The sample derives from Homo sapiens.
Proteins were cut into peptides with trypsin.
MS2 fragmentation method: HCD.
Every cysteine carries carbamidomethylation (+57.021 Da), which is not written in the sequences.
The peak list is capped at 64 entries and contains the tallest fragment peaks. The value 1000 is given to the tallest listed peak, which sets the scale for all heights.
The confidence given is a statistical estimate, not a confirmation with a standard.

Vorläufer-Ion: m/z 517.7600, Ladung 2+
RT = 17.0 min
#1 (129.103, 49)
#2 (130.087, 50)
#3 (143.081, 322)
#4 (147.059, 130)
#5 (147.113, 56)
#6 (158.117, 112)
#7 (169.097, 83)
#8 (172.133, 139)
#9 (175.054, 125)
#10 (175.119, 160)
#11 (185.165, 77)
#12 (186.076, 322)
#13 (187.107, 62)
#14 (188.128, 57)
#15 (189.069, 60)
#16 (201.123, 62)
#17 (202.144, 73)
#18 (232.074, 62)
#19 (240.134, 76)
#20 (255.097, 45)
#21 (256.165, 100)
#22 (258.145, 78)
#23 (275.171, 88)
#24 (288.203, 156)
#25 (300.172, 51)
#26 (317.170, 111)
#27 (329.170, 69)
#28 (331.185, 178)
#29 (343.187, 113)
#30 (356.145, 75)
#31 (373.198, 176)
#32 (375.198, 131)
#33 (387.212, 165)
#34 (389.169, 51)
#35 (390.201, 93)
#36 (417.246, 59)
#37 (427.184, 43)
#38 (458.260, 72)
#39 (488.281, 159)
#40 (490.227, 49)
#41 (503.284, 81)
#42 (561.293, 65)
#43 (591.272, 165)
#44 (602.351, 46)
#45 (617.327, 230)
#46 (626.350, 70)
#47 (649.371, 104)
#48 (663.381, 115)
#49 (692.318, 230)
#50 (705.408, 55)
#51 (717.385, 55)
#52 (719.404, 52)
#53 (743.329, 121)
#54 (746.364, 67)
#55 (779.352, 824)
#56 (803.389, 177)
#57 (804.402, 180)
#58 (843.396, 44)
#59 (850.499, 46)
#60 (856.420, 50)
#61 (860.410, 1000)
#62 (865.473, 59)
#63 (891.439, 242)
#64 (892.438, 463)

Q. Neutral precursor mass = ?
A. That works out to 1033.505 Da: (m/z − 1.00728) × 2.

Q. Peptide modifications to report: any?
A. Yes. Mods: carbamylation on the N-terminus.

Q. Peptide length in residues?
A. 9 amino acid residues.

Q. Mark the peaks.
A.
* 175.119 = y1
* 375.198 = y3
* 490.227 = y4
* 591.272 = y5
* 692.318 = y6
* 779.352 = y7
* 892.438 = y8
* 143.081 = b1
* 256.165 = b2
* 389.169 = int(TTDA)

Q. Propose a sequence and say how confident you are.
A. [+43.0058]-VISTTDAER (very strong)

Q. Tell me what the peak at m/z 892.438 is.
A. The peak at m/z 892.438 belongs to y8, i.e. the last 8 residues (ISTTDAER), charge 1+.